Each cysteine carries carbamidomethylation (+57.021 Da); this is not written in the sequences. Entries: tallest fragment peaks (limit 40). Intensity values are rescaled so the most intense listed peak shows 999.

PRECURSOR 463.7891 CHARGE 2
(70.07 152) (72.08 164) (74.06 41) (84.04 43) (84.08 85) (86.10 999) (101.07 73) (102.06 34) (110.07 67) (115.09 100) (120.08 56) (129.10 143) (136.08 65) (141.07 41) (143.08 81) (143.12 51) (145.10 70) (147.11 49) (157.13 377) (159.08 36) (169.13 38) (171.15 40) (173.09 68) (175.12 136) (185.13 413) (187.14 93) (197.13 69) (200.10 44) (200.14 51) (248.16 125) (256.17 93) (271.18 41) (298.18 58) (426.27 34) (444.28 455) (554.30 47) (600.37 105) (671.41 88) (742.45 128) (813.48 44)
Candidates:
1. IAAAGVPVTK, probability 99%
Precursor error: +4.3 ppm
Matched intensity: 79%
Protein: Bifunctional purine biosynthesis protein PurH (purH, A0ABY6IB58)
Taxon: Streptomyces peucetius
Order taken from the database: G5-V6, P7-V8
Labelled peaks: 70.07 is Imm-P, 72.08 is Imm-V, 74.06 is Imm-T, 84.08 is Imm-K-NH3, 86.10 is Imm-L/I, 115.09 is internal AA-CO, 129.10 is y1-H2O, 143.08 is internal AA, 147.11 is y1, 157.13 is a2, 169.13 is internal VP-CO, 185.13 is b2, 197.13 is internal VP, 200.10 is internal AAG, 248.16 is y2, 256.17 is b3, 298.18 is internal PVT, 426.27 is y4-H2O, 444.28 is y4, 600.37 is y6, 671.41 is y7, 742.45 is y8, 813.48 is y9

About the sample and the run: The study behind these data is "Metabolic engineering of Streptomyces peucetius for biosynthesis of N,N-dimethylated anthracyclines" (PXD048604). The sample was taken from Streptomyces peucetius subsp. caesius. Protease: trypsin. The instrument in this experiment was Q Exactive HF; ions were fragmented by HCD.